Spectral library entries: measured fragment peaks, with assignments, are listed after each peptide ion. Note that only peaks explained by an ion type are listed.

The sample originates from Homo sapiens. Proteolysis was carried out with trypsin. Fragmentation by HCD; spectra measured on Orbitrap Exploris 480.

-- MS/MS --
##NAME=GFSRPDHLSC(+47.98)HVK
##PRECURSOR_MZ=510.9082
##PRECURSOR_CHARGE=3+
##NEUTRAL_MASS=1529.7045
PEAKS
'120.081': 100.0 imm(F)
'129.102': 46.4 y1-H2O
'129.114': 4.2 imm(R)
'130.086': 33.6 y1-NH3
'147.113': 51.1 y1
'177.102': 18.1 a2
'205.098': 3.6 b2
'246.181': 12.4 y2
'383.240': 13.7 y3
'399.187': 14.6 b7^2
'427.201': 3.9 y7-H2O^2
'448.229': 6.6 b4
'490.238': 8.1 b9-H2O^2
'499.245': 17.9 b9^2
'542.253': 4.1 y9^2
'621.270': 7.0 y5
'643.282': 5.1 b11^2
'660.311': 14.4 b6
'717.334': 6.0 y6-NH3
'734.355': 5.9 y6
'797.369': 12.1 b7
How sure: probable

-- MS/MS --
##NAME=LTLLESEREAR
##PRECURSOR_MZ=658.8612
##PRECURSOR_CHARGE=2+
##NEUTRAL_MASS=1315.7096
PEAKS
'158.092': 8.4 y1-NH3
'175.119': 66.7 y1
'187.144': 30.8 a2
'197.129': 19.0 b2-H2O
'199.181': 16.9 internal-LL-CO
'215.139': 34.8 b2
'227.177': 9.7 internal-LL
'243.134': 6.8 internal-LE
'246.156': 100.0 y2
'310.213': 39.9 b3-H2O
'328.224': 10.8 b3
'374.191': 31.9 y6^2
'495.254': 10.9 y8^2
'531.300': 10.8 y4
'551.798': 18.8 y9^2
'602.322': 19.1 y10^2
'643.321': 8.8 y5-NH3
'649.857': 38.5 parent-H2O^2
'730.349': 36.5 y6-NH3
'747.376': 10.3 y6
'859.396': 64.8 y7-NH3
'876.415': 14.3 y7
'942.528': 12.4 b8
'972.478': 52.9 y8-NH3
'989.503': 12.6 y8
'1043.572': 29.2 a9
'1071.570': 44.1 b9
'1085.558': 27.2 y9-NH3
'1102.584': 7.4 y9
'1114.610': 14.3 a10
'1142.612': 16.4 b10
'1186.605': 19.1 y10-NH3
How sure: secure

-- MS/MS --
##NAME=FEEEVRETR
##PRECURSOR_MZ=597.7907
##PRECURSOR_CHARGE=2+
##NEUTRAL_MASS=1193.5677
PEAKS
'120.081': 87.9 imm(F)
'158.094': 3.9 y1-NH3
'175.119': 43.7 y1
'241.084': 3.9 internal-EE-H2O
'249.123': 42.0 a2
'259.092': 3.8 internal-EE
'259.140': 5.5 y2-NH3
'276.167': 100.0 y2
'277.118': 31.7 b2
'330.693': 36.9 y5^2
'386.205': 4.7 y6-H2O^2
'395.215': 22.5 y6^2
'405.212': 10.5 y3
'406.159': 6.1 b3
'450.730': 4.0 y7-H2O^2
'459.736': 50.3 y7^2
'514.262': 4.8 internal-EEVR
'524.256': 8.5 y8^2
'535.202': 5.2 b4
'544.285': 13.6 y4-NH3
'588.787': 10.9 parent-H2O^2
'643.352': 12.8 y5-NH3
'772.390': 18.6 y6-NH3
'790.372': 14.6 b6
'891.420': 27.4 a7
'901.436': 43.6 y7-NH3
'918.460': 4.8 y7
'919.415': 45.5 b7
'1020.467': 10.2 b8
'1030.479': 21.8 y8-NH3
How sure: secure